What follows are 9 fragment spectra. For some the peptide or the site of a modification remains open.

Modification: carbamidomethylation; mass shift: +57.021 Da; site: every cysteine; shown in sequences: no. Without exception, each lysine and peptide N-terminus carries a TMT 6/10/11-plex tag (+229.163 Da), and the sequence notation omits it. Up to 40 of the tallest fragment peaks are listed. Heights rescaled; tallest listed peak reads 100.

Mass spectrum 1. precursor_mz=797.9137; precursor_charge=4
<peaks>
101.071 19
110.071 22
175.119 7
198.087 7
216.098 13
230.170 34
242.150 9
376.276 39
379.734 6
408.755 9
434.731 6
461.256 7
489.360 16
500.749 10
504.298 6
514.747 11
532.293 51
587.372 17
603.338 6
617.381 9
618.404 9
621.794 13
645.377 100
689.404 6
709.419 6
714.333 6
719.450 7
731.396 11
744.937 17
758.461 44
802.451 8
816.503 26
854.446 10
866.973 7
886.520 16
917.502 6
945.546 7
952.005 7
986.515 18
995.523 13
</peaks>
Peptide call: SGSALLQSQSS(ph)TEDAKDEPTELK
Confidence: likely
Runners-up: SGSALLQSQS(ph)STEDAKDEPTELK - unlikely; SGSALLQSQSST(ph)EDAKDEPTELK - unlikely
What each peak is (first sequence):
645.377  b5
532.293  b4
758.461  b6
376.276  y1
230.170  intact tag
816.503  y5
101.071  imm. Q
744.937  y9²⁺
886.520  b7
489.360  y2
216.098  int QS
995.523  y14-H3PO4²⁺
242.150  int LQ
617.381  a5
618.404  y3
408.755  y5²⁺
802.451  y10²⁺
719.450  y4
866.973  y11²⁺
952.005  y13-H3PO4²⁺
945.546  y6
461.256  b3
198.087  int QS-H2O
917.502  y12²⁺
504.298  a4
709.419  y8²⁺

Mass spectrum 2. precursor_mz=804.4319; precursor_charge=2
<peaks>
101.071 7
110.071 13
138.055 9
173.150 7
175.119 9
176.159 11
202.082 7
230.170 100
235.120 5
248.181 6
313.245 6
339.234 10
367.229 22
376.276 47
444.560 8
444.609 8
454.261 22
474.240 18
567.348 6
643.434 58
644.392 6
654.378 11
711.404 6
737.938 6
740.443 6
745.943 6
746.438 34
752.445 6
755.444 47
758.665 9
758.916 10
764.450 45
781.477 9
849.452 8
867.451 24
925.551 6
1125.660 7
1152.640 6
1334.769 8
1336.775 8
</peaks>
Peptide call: HSLSGSS(ph)PGIK
Confidence: probable
Runners-up: HSLSGS(ph)SPGIK - unlikely
Modifications: phosphorylation on S7
Error: +0.4 ppm
Organism: Rattus norvegicus
Stretches of unproven order: S6-S7, P8-I10
What each peak is (first sequence):
230.170  intact tag
643.434  y4
755.444  precursor-H3PO4²⁺
376.276  y1
867.451  b7-H3PO4
367.229  b1
454.261  b2
110.071  imm. H
654.378  b4
339.234  a1
567.348  b3
711.404  b5

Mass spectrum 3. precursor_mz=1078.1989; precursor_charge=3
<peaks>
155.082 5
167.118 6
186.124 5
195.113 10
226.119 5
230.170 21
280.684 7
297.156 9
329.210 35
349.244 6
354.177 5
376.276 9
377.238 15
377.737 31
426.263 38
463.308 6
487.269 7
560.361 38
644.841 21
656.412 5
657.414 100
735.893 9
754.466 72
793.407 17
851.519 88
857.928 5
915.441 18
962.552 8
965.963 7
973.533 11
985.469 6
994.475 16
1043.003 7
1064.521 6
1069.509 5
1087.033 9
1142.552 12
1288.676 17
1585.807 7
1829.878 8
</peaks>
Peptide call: FPVREDLSDVT(ph)DEDTGPAQPPPPSK
Confidence: confident
Modifications: phosphorylation on T11
Error: +0.2 ppm
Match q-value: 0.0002
Organism: Rattus norvegicus
Stretches of unproven order: P2-D6, L7-D9, V10-Q19
What each peak is:
657.414  y4
851.519  y6
754.466  y5
426.263  y6²⁺
560.361  y3
329.210  y4²⁺
377.737  y5²⁺
230.170  intact tag
644.841  b9²⁺
915.441  b14-H3PO4²⁺
793.407  b12-H3PO4²⁺
1288.676  b9
994.475  b16-H3PO4²⁺
377.238  b1
1142.552  b19-H3PO4²⁺
973.533  b6
195.113  int PP
297.156  int PAQ
735.893  b11-H3PO4²⁺
376.276  y1
962.552  y7-NH3
1829.878  b14-H3PO4
280.684  y3²⁺
487.269  b6²⁺
1585.807  b12-H3PO4
1043.003  b17-H3PO4²⁺
965.963  b15-H3PO4²⁺
349.244  a1
463.308  y2
167.118  int PP-CO
354.177  int GPAQ
226.119  int QP
857.928  b13-H3PO4²⁺
155.082  int GP

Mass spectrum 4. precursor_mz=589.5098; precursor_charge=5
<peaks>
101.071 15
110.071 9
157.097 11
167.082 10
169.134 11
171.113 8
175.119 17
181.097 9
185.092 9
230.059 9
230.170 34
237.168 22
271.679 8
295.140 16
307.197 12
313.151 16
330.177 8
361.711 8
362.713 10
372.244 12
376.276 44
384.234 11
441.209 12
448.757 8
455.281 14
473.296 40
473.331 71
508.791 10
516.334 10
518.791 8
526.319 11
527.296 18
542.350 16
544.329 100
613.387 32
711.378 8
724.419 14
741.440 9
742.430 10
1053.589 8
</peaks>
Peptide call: AATAPTATASKS(ph)PVPSQQAS(ph)PK
Confidence: unlikely
Runners-up: AATAPTAT(ph)ASKSPVPSQQAS(ph)PK - unlikely; AATAPT(ph)ATASKSPVPSQQAS(ph)PK - unlikely; AATAPTATAS(ph)KSPVPSQQAS(ph)PK - unlikely
Organism: Rattus norvegicus
What each peak is (first sequence):
544.329  b4
473.331  y2
376.276  y1
473.296  b3
230.170  intact tag
613.387  y4-H3PO4
237.168  y2²⁺
527.296  y8-H3PO4²⁺
313.151  int PSQ
295.140  int PSQ-H2O
542.350  y3-H3PO4
101.071  imm. Q
455.281  b3-H2O
724.419  b6-H2O
307.197  y4-H3PO4²⁺
372.244  b2
441.209  int PSQQ
157.097  int PS-CO
526.319  b4-H2O
167.082  int PS-H2O
742.430  b6
516.334  a4
741.440  y5-H3PO4
185.092  int PS
271.679  y3-H3PO4²⁺
1053.589  y8-H3PO4

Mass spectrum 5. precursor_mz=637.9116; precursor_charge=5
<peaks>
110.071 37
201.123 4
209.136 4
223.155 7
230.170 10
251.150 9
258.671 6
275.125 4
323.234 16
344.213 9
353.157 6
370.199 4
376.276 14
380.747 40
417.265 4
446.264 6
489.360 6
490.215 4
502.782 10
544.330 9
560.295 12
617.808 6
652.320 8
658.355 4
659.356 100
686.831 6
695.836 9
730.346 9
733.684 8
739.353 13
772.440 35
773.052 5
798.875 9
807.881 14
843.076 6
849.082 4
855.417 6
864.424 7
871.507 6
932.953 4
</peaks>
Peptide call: NTVDLVNTHHLHSSS(ph)DDEDDRLK
Confidence: probable
Runners-up: NTVDLVNTHHLHSS(ph)SDDEDDRLK - unlikely
Modifications: phosphorylation on S15
Error: +0.8 ppm
Organism: Rattus norvegicus
Stretches of unproven order: T2-V3, N7-S15, E18-D19
What each peak is (first sequence):
659.356  b4
380.747  y4²⁺
110.071  imm. H
772.440  b5
323.234  y3²⁺
807.881  y12-H3PO4²⁺
376.276  y1
739.353  y11-H3PO4²⁺
560.295  y7²⁺
502.782  y6²⁺
230.170  intact tag
251.150  int HL
344.213  b1
695.836  y10-H3PO4²⁺
544.330  b3
652.320  y9-H3PO4²⁺
864.424  y13-H3PO4²⁺
223.155  int HL-CO
489.360  y2
871.507  b6
353.157  int NTH
617.808  y8²⁺
417.265  a2
490.215  int NTHH
275.125  int HH
201.123  int TV
932.953  y14-H3PO4²⁺

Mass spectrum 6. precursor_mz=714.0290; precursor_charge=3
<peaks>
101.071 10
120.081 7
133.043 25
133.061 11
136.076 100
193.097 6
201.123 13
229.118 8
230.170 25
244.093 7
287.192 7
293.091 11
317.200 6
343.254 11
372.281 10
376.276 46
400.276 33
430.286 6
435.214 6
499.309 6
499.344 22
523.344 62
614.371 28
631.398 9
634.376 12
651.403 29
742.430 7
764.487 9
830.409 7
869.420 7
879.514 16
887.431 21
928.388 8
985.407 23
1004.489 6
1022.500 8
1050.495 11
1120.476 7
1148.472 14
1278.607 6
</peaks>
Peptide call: LSS(ph)TDDGYIDLQFK
Confidence: likely
Runners-up: LSST(ph)DDGYIDLQFK - unlikely
Organism: Rattus norvegicus
What each peak is (first sequence):
136.076  imm. Y
523.344  y2
376.276  y1
651.403  y3
230.170  intact tag
985.407  b7
887.431  b7-H3PO4
879.514  y5
1148.472  b8
201.123  int ID-CO
634.376  y3-NH3
1050.495  b8-H3PO4
343.254  b1
101.071  imm. Q
764.487  y4
928.388  b6
229.118  int ID
120.081  imm. F
830.409  b6-H3PO4
1120.476  a8
1278.607  b10-H3PO4
499.309  b3-H3PO4
430.286  b2

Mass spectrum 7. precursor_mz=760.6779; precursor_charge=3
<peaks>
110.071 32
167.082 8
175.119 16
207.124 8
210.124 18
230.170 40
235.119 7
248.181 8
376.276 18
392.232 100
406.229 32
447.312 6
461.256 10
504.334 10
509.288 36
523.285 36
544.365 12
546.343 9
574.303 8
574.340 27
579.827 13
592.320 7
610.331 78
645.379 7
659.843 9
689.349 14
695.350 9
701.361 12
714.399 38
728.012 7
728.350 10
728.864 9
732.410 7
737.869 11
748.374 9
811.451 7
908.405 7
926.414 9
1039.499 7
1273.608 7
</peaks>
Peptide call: SSGLAS(ph)PPHLCSS(ph)PPGPSR
Confidence: probable
Runners-up: SSGLAS(ph)PPHLCS(ph)SPPGPSR - unlikely
Modifications: phosphorylation on S6 and phosphorylation on S13
Error: +4.8 ppm
Stretches of unproven order: S1-G3, S6-S13, P14-S18
What each peak is (first sequence):
610.331  y6
230.170  intact tag
714.399  b6-H3PO4
523.285  b9-H3PO4²⁺
110.071  imm. H
574.340  b4
175.119  y1
579.827  b10-H3PO4²⁺
461.256  b3
728.350  precursor-H3PO4³⁺+i
926.414  y9-H3PO4
546.343  a4
659.843  b11-H3PO4²⁺
207.124  int PH-CO
1039.499  y10-H3PO4
592.320  y6-H2O
645.379  b5
1273.608  y12-H3PO4
811.451  b7-H3PO4
728.012  precursor-H3PO4³⁺
235.119  int PH

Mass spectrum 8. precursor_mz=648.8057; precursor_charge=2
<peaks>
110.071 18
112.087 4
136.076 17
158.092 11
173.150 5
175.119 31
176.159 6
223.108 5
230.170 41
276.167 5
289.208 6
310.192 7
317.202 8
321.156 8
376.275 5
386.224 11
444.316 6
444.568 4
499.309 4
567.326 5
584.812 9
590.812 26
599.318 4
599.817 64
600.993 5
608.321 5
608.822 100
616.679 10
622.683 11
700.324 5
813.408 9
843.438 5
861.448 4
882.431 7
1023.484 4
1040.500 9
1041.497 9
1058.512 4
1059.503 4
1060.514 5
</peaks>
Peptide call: SS(ph)ISSTSYR
Confidence: confident
Modifications: phosphorylation on S2
Error: +0.5 ppm
Stretches of unproven order: S4-Y8
What each peak is:
599.817  precursor-H3PO4²⁺
230.170  intact tag
175.119  y1
136.076  imm. Y
386.224  b2-H3PO4
158.092  y1-NH3
813.408  y7
321.156  y2-NH3
317.202  b1
882.431  y8-H3PO4
289.208  a1
700.324  y6
861.448  b7-H3PO4
499.309  b3-H3PO4
112.087  imm. R-NH3

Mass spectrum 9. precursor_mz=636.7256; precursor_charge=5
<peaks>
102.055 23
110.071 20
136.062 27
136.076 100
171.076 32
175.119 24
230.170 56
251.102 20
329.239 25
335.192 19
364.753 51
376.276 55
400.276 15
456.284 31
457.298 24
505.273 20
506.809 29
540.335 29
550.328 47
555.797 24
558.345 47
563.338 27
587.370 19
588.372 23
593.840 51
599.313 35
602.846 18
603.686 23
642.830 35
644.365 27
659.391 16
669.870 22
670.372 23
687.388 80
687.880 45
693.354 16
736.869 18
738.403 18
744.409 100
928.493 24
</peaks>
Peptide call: VAGTEGPSSTLVDYTSTSSTGGS(ph)PVRK
Confidence: probable
Modifications: phosphorylation on S23
Error: +3.6 ppm
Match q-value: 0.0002
Organism: Rattus norvegicus
Stretches of unproven order: P7-S8, S9-T15, G21-S23, P24-R26
What each peak is:
136.076  imm. Y
744.409  b6
687.388  b5
230.170  intact tag
376.276  y1
593.840  y10-H3PO4²⁺
364.753  y4²⁺
558.345  b4
550.328  y9-H3PO4²⁺
687.880  y12-H3PO4²⁺
642.830  y10²⁺
599.313  y9²⁺
456.284  y7-H3PO4²⁺
540.335  b4-H2O
506.809  y8-H3PO4²⁺
644.365  y11-H3PO4²⁺
329.239  b1
457.298  b3
555.797  y8²⁺
928.493  b8
102.055  imm. E
505.273  y7²⁺
738.403  y13-H3PO4²⁺
736.869  y12²⁺
659.391  a5
693.354  y11²⁺
400.276  b2

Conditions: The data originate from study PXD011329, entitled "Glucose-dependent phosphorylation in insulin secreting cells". The biological source of the sample is Rattus norvegicus. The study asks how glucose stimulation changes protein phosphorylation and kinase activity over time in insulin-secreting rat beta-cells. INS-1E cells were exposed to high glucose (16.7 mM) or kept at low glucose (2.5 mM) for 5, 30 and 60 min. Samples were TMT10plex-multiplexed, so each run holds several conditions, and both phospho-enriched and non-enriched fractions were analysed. Digested with trypsin. MS used: LTQ Orbitrap Elite.